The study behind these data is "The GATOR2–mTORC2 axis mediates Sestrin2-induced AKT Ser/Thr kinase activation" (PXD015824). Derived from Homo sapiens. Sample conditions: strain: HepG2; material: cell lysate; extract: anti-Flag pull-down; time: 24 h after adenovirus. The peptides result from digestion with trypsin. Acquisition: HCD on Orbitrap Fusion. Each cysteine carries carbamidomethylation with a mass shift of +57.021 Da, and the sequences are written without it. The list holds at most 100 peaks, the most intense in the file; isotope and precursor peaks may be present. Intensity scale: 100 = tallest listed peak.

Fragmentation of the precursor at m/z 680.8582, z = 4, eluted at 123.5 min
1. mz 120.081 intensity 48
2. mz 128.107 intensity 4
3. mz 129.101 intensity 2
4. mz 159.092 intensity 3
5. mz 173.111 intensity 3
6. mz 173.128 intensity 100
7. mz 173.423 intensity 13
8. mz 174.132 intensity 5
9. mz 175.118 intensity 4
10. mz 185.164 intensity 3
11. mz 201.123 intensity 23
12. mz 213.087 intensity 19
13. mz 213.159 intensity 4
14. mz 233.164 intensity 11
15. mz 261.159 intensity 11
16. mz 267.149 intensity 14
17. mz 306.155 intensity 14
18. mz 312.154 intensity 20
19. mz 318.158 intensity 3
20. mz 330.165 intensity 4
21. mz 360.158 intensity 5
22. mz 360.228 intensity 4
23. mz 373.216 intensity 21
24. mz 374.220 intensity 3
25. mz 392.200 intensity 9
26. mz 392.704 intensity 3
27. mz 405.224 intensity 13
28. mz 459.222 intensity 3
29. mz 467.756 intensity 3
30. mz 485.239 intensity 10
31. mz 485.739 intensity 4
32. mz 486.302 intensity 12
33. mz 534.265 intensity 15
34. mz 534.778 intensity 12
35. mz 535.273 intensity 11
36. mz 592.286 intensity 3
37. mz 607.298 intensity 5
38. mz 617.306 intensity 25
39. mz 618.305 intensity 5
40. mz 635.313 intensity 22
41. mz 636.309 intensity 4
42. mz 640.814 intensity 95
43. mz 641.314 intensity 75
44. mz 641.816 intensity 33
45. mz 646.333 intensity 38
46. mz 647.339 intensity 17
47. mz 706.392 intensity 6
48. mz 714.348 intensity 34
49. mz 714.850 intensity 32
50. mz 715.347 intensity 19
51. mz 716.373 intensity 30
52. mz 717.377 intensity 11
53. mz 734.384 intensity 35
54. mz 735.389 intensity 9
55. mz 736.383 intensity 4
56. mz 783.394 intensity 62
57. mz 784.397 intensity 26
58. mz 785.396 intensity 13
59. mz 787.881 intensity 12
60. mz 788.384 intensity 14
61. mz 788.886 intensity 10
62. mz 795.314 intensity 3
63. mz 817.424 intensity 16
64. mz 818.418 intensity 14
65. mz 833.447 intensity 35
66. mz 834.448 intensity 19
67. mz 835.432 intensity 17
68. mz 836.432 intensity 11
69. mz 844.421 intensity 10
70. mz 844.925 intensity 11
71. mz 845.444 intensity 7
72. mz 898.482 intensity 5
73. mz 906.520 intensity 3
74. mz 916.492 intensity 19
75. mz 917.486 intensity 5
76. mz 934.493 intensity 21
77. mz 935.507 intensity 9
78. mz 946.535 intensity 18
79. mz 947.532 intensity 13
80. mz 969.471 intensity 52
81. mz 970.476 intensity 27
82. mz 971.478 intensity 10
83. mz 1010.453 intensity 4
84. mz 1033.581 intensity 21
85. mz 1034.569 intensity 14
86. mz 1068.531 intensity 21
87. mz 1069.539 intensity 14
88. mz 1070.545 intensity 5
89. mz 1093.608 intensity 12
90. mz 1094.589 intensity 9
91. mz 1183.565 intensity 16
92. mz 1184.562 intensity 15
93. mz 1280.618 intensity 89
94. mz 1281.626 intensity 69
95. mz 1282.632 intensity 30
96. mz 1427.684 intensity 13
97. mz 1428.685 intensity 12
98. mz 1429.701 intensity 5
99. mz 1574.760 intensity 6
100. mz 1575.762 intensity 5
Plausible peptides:
1) TVPAHVETVVLFFPDVWHCLPTR	95%
Chemical formula: C128H190N32O32S; Calculated mass: 2719.3945 Da; Mass error: +3.4 ppm; Organism: Homo sapiens; Precursor neutral mass: 2719.404 Da; Order not shown by the fragments: T1-V2, P3-E7, P21-T22
Labelled peaks: 120.081 immonium F | 159.092 immonium W | 173.128 a2 | 174.132 a2 isotope | 175.118 y1 | 185.164 int(VL-CO) | 201.123 b2 | 213.087 int(PD) | 213.159 int(VL) | 233.164 int(LF-CO) | 261.159 int(LF) | 306.155 int(PAH) | 312.154 int(PDV) | 330.165 int(VET) | 360.228 int(VLF) | 373.216 y3 | 374.220 y3 isotope | 392.200 y6++ | 392.704 y6++ isotope | 405.224 int(VPAH) | 459.222 int(FPDV) | 467.756 b9++ | 485.239 y7++ | 485.739 y7++ isotope | 486.302 y4 | 534.265 int(PAHVE) | 534.778 y8++ | 592.286 y9++ | 635.313 int(PAHVET) | 640.814 y10++ | 641.314 y10++ isotope | 641.816 y10++ 2nd isotope | 646.333 y5 | 647.339 y5 isotope | 706.392 a7 | 714.348 y11++ | 714.850 y11++ isotope | 715.347 y11++ 2nd isotope | 716.373 b7-H2O | 717.377 b7-H2O isotope | 734.384 b7 | 735.389 b7 isotope | 783.394 y6 | 784.397 y6 isotope | 785.396 y6 2nd isotope | 787.881 y12++ | 788.384 y12++ isotope | 788.886 y12++ 2nd isotope | 817.424 b8-H2O | 835.432 b8 | 836.432 b8 isotope | 844.421 y13++ | 844.925 y13++ isotope | 916.492 b9-H2O | 934.493 b9 | 969.471 y7 | 970.476 y7 isotope | 971.478 y7 2nd isotope | 1033.581 b10 | 1068.531 y8 | 1069.539 y8 isotope | 1070.545 y8 2nd isotope | 1183.565 y9 | 1184.562 y9 isotope | 1280.618 y10 | 1281.626 y10 isotope | 1282.632 y10 2nd isotope | 1427.684 y11 | 1428.685 y11 isotope | 1574.760 y12 | 1575.762 y12 isotope